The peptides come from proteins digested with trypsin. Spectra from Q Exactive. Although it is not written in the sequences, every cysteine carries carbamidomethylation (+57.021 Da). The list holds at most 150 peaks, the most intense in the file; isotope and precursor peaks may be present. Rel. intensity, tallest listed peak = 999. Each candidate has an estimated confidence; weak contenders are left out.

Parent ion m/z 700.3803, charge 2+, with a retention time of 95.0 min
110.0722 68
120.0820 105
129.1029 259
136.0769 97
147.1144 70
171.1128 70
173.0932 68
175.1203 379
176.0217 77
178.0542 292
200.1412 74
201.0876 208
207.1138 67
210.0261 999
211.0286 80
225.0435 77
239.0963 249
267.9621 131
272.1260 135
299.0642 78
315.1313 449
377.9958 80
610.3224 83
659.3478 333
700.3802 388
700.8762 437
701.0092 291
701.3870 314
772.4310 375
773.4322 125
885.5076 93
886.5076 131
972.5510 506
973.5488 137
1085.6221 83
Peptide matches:
* AENLSLLAQGLDR, firm, 99%
Chemical formula: C59H102N18O21
Theoretical neutral mass: 1398.7467 Da
Error: -0.5 ppm
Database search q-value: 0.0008
Fragment matches:
m/z 175.1203: y1
m/z 659.3478: y6
m/z 772.4310: y7
m/z 885.5076: y8
m/z 972.5510: y9
m/z 1085.6221: y10
m/z 201.0876: b2
m/z 315.1313: b3
m/z 610.3224: b6-H2O
m/z 173.0932: a2
m/z 700.3802: precursor++
m/z 171.1128: internal GL
m/z 700.8762: precursor++ M+1
m/z 773.4322: y7 M+1
m/z 973.5488: y9 M+1